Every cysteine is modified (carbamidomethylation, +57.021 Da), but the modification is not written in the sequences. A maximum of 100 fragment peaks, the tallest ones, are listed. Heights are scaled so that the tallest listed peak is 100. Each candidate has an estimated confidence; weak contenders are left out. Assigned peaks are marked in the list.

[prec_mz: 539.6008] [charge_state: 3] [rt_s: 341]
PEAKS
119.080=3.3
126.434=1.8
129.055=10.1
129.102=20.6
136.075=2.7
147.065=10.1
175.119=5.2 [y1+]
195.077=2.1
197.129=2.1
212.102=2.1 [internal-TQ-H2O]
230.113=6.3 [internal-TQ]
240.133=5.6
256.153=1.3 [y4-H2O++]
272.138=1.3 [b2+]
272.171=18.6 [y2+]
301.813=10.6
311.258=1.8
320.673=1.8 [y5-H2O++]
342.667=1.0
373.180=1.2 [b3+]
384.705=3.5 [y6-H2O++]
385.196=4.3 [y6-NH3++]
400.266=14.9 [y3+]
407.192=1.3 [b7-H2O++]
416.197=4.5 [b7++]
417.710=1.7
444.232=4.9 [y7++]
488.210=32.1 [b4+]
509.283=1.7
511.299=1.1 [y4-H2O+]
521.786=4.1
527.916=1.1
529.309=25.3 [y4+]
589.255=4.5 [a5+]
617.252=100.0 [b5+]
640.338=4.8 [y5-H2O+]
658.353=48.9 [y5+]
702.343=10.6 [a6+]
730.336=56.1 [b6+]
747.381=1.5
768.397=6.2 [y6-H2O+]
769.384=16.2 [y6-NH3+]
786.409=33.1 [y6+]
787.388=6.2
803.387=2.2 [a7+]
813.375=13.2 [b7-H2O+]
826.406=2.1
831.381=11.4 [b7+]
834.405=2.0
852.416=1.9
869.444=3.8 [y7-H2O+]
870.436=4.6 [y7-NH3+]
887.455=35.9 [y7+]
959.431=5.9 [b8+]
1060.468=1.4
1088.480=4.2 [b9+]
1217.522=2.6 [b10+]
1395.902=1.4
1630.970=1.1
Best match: RDTDEITQEEKPR
How sure: 99%
Other contenders: none
Modified residues: none
Mass error: +0.2 ppm
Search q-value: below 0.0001
From protein: RRM domain-containing protein (SMACR_00702, A0A8S8ZWS9)
Species: Sordaria macrospora
Neutral mass: 1615.781 Da
Residues whose order the peaks leave open: R1-D2

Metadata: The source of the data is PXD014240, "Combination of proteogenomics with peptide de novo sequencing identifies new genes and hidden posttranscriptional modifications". Taxon: Sordaria macrospora. Experimental condition: strain: R19027 (wild type); genotype: wild type; genome: PRJNA391581; material: mycelium; time: 7 days; medium: BMM liquid medium; method: trypsin digestion, pH 8. The proteins had been digested by trypsin.